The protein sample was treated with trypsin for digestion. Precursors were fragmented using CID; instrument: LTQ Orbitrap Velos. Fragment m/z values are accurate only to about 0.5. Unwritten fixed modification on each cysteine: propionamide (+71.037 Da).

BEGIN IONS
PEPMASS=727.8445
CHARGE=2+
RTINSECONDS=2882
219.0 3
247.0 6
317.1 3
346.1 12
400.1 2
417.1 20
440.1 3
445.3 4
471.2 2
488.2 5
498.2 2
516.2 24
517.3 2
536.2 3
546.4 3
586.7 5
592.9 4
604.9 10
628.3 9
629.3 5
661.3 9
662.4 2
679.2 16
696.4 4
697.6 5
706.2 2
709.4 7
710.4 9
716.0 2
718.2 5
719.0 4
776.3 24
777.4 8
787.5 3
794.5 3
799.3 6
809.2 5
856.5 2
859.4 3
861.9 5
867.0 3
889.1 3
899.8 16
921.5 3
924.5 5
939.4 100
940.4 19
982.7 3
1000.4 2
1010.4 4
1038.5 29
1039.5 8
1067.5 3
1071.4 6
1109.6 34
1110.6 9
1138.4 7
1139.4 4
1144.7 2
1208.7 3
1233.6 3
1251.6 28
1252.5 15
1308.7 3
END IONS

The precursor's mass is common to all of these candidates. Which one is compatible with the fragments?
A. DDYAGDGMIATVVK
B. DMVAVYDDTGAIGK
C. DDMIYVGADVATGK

Candidate B.

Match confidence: almost certain, 99%
Assigned peaks: a2 (219.0); b2 (247.0); y3 (317.1); b3 (346.1); b4 (417.1); y5 (445.3); a5 (488.2); b5-H2O (498.2); b5 (516.2); b5+i (517.3); y6 (546.4); y12^2 (604.9); y7 (661.3); y7+i (662.4); b6 (679.2); y8 (776.3); y8+i (777.4); y9-H2O (921.5); y9 (939.4); y9+i (940.4); b9 (1010.4); y10 (1038.5); y10+i (1039.5); b10 (1067.5); y11 (1109.6); y11+i (1110.6); b11 (1138.4); b11+i (1139.4); y12 (1208.7); b12-H2O (1233.6); b12 (1251.6); b12+i (1252.5); b13 (1308.7)